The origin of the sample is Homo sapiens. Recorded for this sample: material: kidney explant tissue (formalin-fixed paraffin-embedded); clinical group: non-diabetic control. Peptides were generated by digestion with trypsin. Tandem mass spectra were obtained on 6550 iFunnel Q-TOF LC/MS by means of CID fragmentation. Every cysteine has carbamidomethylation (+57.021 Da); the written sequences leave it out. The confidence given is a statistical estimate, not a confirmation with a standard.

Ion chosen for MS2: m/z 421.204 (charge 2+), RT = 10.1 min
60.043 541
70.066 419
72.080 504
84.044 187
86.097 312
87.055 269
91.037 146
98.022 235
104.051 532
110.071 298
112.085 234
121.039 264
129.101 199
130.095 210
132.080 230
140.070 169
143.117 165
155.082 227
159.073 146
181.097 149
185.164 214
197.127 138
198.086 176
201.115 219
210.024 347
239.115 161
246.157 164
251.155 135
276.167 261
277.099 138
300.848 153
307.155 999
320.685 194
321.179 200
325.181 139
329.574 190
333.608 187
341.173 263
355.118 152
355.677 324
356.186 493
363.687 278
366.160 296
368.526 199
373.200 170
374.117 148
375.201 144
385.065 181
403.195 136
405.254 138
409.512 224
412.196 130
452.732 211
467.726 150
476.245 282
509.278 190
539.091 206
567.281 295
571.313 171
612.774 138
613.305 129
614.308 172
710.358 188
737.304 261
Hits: {"MPHTEAR": "98%"}
Formula: C34H56N12O11S
Calculated monoisotopic mass: 840.3912 Da
Explained intensity: 29%
Backbone bonds with an ion: 5 of 6
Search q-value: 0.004
Taxon: Homo sapiens
Neutral mass: 840.393 Da
Cleavage: one end was not made by the enzyme
Peaks accounted for:
60.043 541 none
70.066 419 imm(P)
72.080 504 none
84.044 187 imm(E-H2O)
86.097 312 none
87.055 269 none
91.037 146 none
98.022 235 none
104.051 532 imm(M)
110.071 298 imm(H)
112.085 234 imm(R-NH3)
121.039 264 none
129.101 199 none
130.095 210 none
132.080 230 none
140.070 169 none
143.117 165 none
155.082 227 none
159.073 146 none
181.097 149 none
185.164 214 none
197.127 138 none
198.086 176 none
201.115 219 none
210.024 347 none
239.115 161 none
246.157 164 y2
251.155 135 none
276.167 261 none
277.099 138 none
300.848 153 none
307.155 999 y5^2
320.685 194 none
321.179 200 none
325.181 139 none
329.574 190 none
333.608 187 none
341.173 263 none
355.118 152 none
355.677 324 y6^2
356.186 493 none
363.687 278 none
366.160 296 b3
368.526 199 none
373.200 170 none
374.117 148 none
375.201 144 y3
385.065 181 none
403.195 136 none
405.254 138 none
409.512 224 none
412.196 130 prec-H2O^2
452.732 211 none
467.726 150 none
476.245 282 y4
509.278 190 none
539.091 206 none
567.281 295 none
571.313 171 none
612.774 138 none
613.305 129 y5
614.308 172 none
710.358 188 y6
737.304 261 none